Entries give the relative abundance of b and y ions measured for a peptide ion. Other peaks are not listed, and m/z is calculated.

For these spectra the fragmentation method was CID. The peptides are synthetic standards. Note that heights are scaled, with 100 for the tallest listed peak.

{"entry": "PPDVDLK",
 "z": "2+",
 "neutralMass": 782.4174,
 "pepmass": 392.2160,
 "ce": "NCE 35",
 "mass_to_charge": [147.113, 195.113, 237.650, 260.197, 310.140, 343.690, 375.224, 409.208, 474.292, 524.235, 589.319, 637.319, 686.372],
 "RelativeIntensity": [3, 1, 1, 69, 1, 3, 1, 1, 1, 100, 1, 3, 8],
 "assignment": ["y1", "b2", "y4++", "y2", "b3", "y6++", "y3", "b4", "y4", "b5", "y5", "b6", "y6"]}

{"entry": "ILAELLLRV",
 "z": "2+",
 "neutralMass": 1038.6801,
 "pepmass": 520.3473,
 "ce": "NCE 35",
 "mass_to_charge": [227.175, 274.187, 298.213, 307.223, 387.271, 407.263, 427.255, 461.808, 463.805, 500.355, 540.339, 613.440, 653.423, 742.482, 766.507, 813.519, 922.608, 926.603],
 "RelativeIntensity": [7, 6, 1, 1, 7, 2, 4, 100, 1, 5, 3, 3, 5, 3, 4, 15, 6, 1],
 "assignment": ["b2", "y2", "b3", "y5++", "y3", "y7++", "b4", "b8++", "y8++", "y4", "b5", "y5", "b6", "y6", "b7", "y7", "b8", "y8"]}

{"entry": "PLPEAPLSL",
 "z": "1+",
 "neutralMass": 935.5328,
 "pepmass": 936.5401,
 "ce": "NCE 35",
 "mass_to_charge": [308.197, 332.218, 429.271, 437.239, 500.308, 508.277, 605.329, 629.350, 718.413, 726.403, 805.445, 839.487],
 "RelativeIntensity": [1, 1, 23, 3, 12, 35, 2, 1, 12, 100, 23, 3],
 "assignment": ["b3", "y3", "y4", "b4", "y5", "b5", "b6", "y6", "b7", "y7", "b8", "y8"]}

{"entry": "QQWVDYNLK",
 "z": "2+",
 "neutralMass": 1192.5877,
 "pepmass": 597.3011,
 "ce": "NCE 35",
 "mass_to_charge": [257.124, 260.197, 374.240, 376.203, 443.204, 469.243, 533.272, 537.303, 542.272, 652.330, 657.299, 751.398, 820.362, 934.405, 937.478, 1047.489, 1065.536],
 "RelativeIntensity": [4, 2, 9, 1, 2, 24, 6, 26, 2, 100, 3, 28, 1, 1, 26, 1, 1],
 "assignment": ["b2", "y2", "y3", "y6++", "b3", "y7++", "y8++", "y4", "b4", "y5", "b5", "y6", "b6", "b7", "y7", "b8", "y8"]}

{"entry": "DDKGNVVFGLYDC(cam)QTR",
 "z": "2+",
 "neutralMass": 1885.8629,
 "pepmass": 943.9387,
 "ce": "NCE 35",
 "mass_to_charge": [276.167, 359.156, 404.225, 416.178, 438.217, 523.269, 530.221, 564.256, 580.264, 629.289, 662.314, 679.283, 679.332, 728.357, 736.354, 742.330, 764.864, 806.359, 828.912, 842.346, 856.883, 875.426, 886.425, 932.447, 955.430, 1012.452, 1045.531, 1159.520, 1208.595, 1258.589, 1323.622, 1357.657, 1471.700, 1483.652, 1528.721, 1611.711, 1712.758],
 "RelativeIntensity": [1, 1, 2, 2, 1, 1, 4, 34, 1, 14, 1, 14, 14, 16, 1, 1, 1, 1, 43, 35, 1, 18, 41, 4, 10, 65, 14, 100, 8, 70, 28, 14, 7, 1, 19, 2, 2],
 "assignment": ["y2", "b3", "y3", "b4", "b8++", "b10++", "b5", "y4", "y9++", "b6", "b12++", "y5", "y11++", "b7", "y12++", "b13++", "y13++", "b14++", "y14++", "y6", "b15++", "b8", "y15++", "b9", "y7", "y8", "b10", "y9", "b11", "y10", "b12", "y11", "y12", "b13", "y13", "b14", "b15"]}

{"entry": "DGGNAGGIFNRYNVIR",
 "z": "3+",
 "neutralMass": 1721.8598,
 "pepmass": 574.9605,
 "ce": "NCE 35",
 "mass_to_charge": [173.056, 175.119, 194.139, 230.077, 251.161, 288.203, 344.120, 387.271, 410.743, 415.157, 467.764, 472.179, 501.314, 529.200, 541.299, 597.841, 611.784, 626.352, 642.284, 654.862, 664.378, 690.381, 718.339, 747.402, 774.881, 775.913, 789.353, 804.424, 820.479, 903.396, 934.522],
 "RelativeIntensity": [1, 1, 1, 4, 1, 1, 9, 3, 3, 17, 10, 3, 6, 2, 48, 11, 1, 34, 2, 100, 2, 71, 1, 16, 1, 19, 3, 1, 1, 1, 1],
 "assignment": ["b2", "y1", "y3++", "b3", "y4++", "y2", "b4", "y3", "y6++", "b5", "y7++", "b6", "y4", "b7", "y8++", "y9++", "b12++", "y10++", "b8", "y11++", "y5", "y12++", "b14++", "y13++", "b15++", "y14++", "b9", "y15++", "y6", "b10", "y7"]}

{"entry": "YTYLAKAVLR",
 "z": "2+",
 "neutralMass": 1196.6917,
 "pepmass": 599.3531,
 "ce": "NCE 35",
 "mass_to_charge": [175.119, 265.118, 288.203, 293.705, 329.224, 370.703, 385.766, 387.271, 428.182, 458.309, 467.298, 517.821, 541.266, 586.404, 612.303, 657.441, 740.398, 770.525, 811.435, 910.503, 933.588, 1023.587, 1034.636],
 "RelativeIntensity": [3, 11, 5, 1, 4, 1, 7, 15, 15, 58, 91, 32, 10, 61, 8, 100, 2, 43, 7, 7, 37, 7, 2],
 "assignment": ["y1", "b2", "y2", "y5++", "y6++", "b6++", "y7++", "y3", "b3", "y4", "y8++", "y9++", "b4", "y5", "b5", "y6", "b6", "y7", "b7", "b8", "y8", "b9", "y9"]}

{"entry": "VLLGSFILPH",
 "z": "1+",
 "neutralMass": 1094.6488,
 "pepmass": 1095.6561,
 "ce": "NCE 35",
 "mass_to_charge": [326.244, 366.214, 383.265, 470.297, 479.298, 617.366, 626.366, 713.398, 730.450, 770.420, 843.534, 883.504, 940.587, 996.588],
 "RelativeIntensity": [1, 6, 2, 1, 5, 35, 3, 6, 100, 9, 77, 9, 7, 1],
 "assignment": ["b3", "y3", "b4", "b5", "y4", "b6", "y5", "y6", "b7", "y7", "b8", "y8", "b9", "y9"]}

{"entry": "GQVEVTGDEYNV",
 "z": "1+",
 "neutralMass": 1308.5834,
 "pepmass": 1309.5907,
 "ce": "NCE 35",
 "mass_to_charge": [395.193, 414.198, 513.267, 524.235, 614.314, 639.262, 671.336, 696.284, 786.363, 797.331, 896.400, 915.405, 1025.442, 1078.469, 1124.511, 1192.512],
 "RelativeIntensity": [2, 3, 7, 1, 14, 2, 5, 8, 21, 59, 31, 46, 21, 100, 14, 62],
 "assignment": ["y3", "b4", "b5", "y4", "b6", "y5", "b7", "y6", "b8", "y7", "y8", "b9", "y9", "b10", "y10", "b11"]}

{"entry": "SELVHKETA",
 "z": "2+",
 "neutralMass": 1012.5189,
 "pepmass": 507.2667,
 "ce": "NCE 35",
 "mass_to_charge": [191.103, 217.082, 293.153, 320.145, 330.166, 342.687, 347.698, 399.229, 412.219, 429.234, 448.240, 462.743, 463.751, 566.293, 585.299, 684.367, 694.388, 797.452, 823.431, 924.479, 926.494],
 "RelativeIntensity": [14, 63, 11, 3, 62, 8, 2, 78, 15, 27, 46, 73, 26, 23, 100, 56, 11, 33, 24, 1, 1],
 "assignment": ["y2", "b2", "y5++", "y3", "b3", "y6++", "b6++", "y7++", "b7++", "b4", "y4", "b8++", "y8++", "b5", "y5", "y6", "b6", "y7", "b7", "b8", "y8"]}

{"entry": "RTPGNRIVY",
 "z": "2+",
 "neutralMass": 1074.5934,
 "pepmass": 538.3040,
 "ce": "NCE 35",
 "mass_to_charge": [182.081, 258.156, 263.640, 281.150, 341.691, 355.209, 361.203, 394.234, 398.233, 409.730, 412.230, 447.767, 460.253, 526.273, 550.335, 664.378, 682.374, 721.399, 795.458, 818.452, 894.527, 919.500],
 "RelativeIntensity": [7, 9, 1, 8, 55, 1, 1, 1, 26, 10, 4, 100, 2, 5, 2, 2, 2, 4, 1, 54, 1, 34],
 "assignment": ["y1", "b2", "b5++", "y2", "b6++", "b3", "y6++", "y3", "b7++", "y7++", "b4", "b8++", "y8++", "b5", "y4", "y5", "b6", "y6", "b7", "y7", "b8", "y8"]}

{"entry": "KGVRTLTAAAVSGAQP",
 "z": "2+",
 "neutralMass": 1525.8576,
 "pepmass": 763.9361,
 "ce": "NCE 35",
 "mass_to_charge": [244.129, 285.192, 315.166, 372.188, 414.259, 441.293, 449.777, 459.220, 485.296, 534.830, 542.341, 558.288, 578.346, 606.857, 629.325, 642.375, 655.425, 699.889, 700.362, 706.404, 756.473, 771.400, 827.510, 872.447, 898.547, 969.584, 985.531, 1068.652, 1086.579, 1155.684, 1212.706, 1242.680, 1283.743, 1341.749, 1398.770, 1411.802],
 "RelativeIntensity": [1, 1, 1, 1, 1, 1, 1, 1, 1, 4, 1, 1, 4, 3, 1, 13, 2, 1, 1, 100, 1, 1, 2, 1, 5, 5, 1, 13, 1, 2, 1, 1, 8, 1, 1, 1],
 "assignment": ["y2", "b3", "y3", "y4", "b8++", "b4", "b9++", "y5", "b10++", "b11++", "b5", "y6", "b12++", "b13++", "y7", "b14++", "b6", "y15++", "y8", "b15++", "b7", "y9", "b8", "y10", "b9", "b10", "y11", "b11", "y12", "b12", "b13", "y13", "b14", "y14", "y15", "b15"]}

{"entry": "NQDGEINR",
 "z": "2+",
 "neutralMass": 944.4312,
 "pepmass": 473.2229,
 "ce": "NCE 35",
 "mass_to_charge": [175.119, 243.109, 289.162, 294.659, 352.172, 358.136, 402.246, 415.157, 416.201, 531.289, 544.200, 588.310, 657.284, 703.337, 771.327],
 "RelativeIntensity": [52, 43, 21, 2, 14, 13, 51, 24, 33, 22, 30, 80, 27, 100, 27],
 "assignment": ["y1", "b2", "y2", "y5++", "y6++", "b3", "y3", "b4", "y7++", "y4", "b5", "y5", "b6", "y6", "b7"]}